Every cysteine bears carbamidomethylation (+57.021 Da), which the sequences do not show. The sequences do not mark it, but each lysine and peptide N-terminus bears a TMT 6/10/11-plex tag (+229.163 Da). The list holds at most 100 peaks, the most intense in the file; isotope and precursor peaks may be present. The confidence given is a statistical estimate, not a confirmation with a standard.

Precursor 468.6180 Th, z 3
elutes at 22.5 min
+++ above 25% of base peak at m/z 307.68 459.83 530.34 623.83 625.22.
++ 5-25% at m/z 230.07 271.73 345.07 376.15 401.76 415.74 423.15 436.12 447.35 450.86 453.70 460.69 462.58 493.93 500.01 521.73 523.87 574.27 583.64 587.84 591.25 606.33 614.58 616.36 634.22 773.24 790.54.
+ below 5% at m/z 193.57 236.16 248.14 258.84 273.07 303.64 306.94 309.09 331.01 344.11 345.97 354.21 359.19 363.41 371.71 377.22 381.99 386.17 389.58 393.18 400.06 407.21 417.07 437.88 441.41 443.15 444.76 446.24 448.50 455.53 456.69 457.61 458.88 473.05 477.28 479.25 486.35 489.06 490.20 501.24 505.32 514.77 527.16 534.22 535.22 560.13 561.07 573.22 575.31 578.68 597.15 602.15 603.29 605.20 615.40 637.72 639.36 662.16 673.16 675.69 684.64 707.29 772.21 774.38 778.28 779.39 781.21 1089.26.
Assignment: RLDQAGSAK (very high, 99%)
Mods: only the fixed ones
Formula: C54[13C]8H108N16[15N]2O18
Monoisotopic mass: 1402.8298 Da
Mass error: +1.7 ppm
Share of listed intensity explained: 20%
Backbone bonds with an ion: 7 of 8
Protein match: WASP family, member 3 (Wasf3, A0A571BF78)
Residues: 59-67
Order taken from the database: R1-L2
Annotated peaks: y1 376.15; y2 447.35; y6 790.54; y7^2+ 453.70; b3 614.58; b3^2+ 307.68; b4^2+ 371.71; b5^2+ 407.21; b6^2+ 436.12; b8^2+ 514.77; y1 isotope 377.22; y2 isotope 448.50; b3 isotope 615.40

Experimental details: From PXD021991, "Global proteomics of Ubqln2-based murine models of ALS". Species listed for the study: Homo sapiens and Mus musculus. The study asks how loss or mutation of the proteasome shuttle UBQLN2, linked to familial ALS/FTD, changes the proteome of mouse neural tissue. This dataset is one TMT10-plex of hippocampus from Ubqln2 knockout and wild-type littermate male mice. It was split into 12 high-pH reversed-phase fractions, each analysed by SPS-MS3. Protein digestion was performed with trypsin. Fragmentation was done with CID. MS2 resolution: low (0.5 m/z tolerance).